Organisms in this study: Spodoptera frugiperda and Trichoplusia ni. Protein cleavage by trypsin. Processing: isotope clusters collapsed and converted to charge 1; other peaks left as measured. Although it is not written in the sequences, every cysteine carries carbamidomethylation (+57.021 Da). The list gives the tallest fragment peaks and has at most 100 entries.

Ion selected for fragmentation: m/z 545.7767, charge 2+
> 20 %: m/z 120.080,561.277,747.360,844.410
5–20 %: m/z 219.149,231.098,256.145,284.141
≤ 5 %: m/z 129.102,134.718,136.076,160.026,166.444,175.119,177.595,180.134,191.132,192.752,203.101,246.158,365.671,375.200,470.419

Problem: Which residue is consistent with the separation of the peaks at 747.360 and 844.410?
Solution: The observed gap, 97.050, agrees with the residue mass of proline (P), 97.053.

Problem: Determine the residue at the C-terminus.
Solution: Arginine (R)

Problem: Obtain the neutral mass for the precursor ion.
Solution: Subtract 1.00728 from the m/z and multiply the result by 2: 1089.539 Da.

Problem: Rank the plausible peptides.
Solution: VFPWWEAR
Assignment confidence: very high, 99%

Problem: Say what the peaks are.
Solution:
120.080 → immonium F
175.119 → y1
219.149 → a2
246.158 → y2
256.145 → internal PW-CO
284.141 → internal PW
365.671 → y5-NH3^2
375.200 → y3
561.277 → y4
747.360 → y5
844.410 → y6

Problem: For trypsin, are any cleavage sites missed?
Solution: No.